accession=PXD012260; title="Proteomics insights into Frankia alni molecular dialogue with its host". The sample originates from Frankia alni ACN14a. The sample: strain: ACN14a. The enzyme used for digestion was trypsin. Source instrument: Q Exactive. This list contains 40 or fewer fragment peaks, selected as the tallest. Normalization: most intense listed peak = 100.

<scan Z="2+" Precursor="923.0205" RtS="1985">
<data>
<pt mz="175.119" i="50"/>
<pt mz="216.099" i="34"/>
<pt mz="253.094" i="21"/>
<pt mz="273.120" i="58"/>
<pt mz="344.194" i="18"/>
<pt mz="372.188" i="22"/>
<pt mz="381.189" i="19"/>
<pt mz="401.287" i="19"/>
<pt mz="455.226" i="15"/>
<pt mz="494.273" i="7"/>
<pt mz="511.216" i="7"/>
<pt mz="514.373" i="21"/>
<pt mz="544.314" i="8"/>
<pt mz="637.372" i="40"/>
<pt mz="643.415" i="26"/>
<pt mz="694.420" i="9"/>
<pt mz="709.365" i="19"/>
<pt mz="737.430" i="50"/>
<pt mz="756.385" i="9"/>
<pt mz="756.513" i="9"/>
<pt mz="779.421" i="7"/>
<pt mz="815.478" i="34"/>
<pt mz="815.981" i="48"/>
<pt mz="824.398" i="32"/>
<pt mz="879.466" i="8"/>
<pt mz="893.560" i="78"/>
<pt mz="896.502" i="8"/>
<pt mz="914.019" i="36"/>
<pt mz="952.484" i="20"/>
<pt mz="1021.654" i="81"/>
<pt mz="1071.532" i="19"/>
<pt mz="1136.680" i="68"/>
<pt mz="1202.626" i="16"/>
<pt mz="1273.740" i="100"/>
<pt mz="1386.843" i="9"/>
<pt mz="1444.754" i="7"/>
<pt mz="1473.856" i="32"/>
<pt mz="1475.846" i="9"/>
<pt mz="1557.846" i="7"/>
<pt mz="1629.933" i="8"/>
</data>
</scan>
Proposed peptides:
1. SQGVSIHDKHIEIIIR - 0.99
Modifications: none
Molecular formula: C81H137N25O24
Monoisotopic mass: 1844.0268 Da
Cleavages seen: 12 of 15
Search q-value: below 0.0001
Protein: DNA-directed RNA polymerase subunit beta' (rpoC, Q0RRS9)
Order not shown by the fragments: S1-Q2, S5-I6, H10-I11
Explained peaks: {"y1+": 175.12, "b2+": 216.10, "int(HD)": 253.09, "b3+": 273.12, "a4+": 344.19, "b4+": 372.19, "int(HDK)": 381.19, "y3+": 401.29, "int(IHDK)": 494.27, "y4+": 514.37, "y10++": 637.37, "y5+": 643.42, "b7+": 709.37, "y12++": 737.43, "b14++": 779.42, "y14++": 815.48, "y14++ iso1": 815.98, "b8+": 824.40, "y7+": 893.56, "p-H2O++": 914.02, "b9+": 952.48, "y8+": 1021.65, "b10-H2O+": 1071.53, "y9+": 1136.68, "b11+": 1202.63, "y10+": 1273.74, "b13+": 1444.75, "y12+": 1473.86, "b14+": 1557.85, "y14+": 1629.93}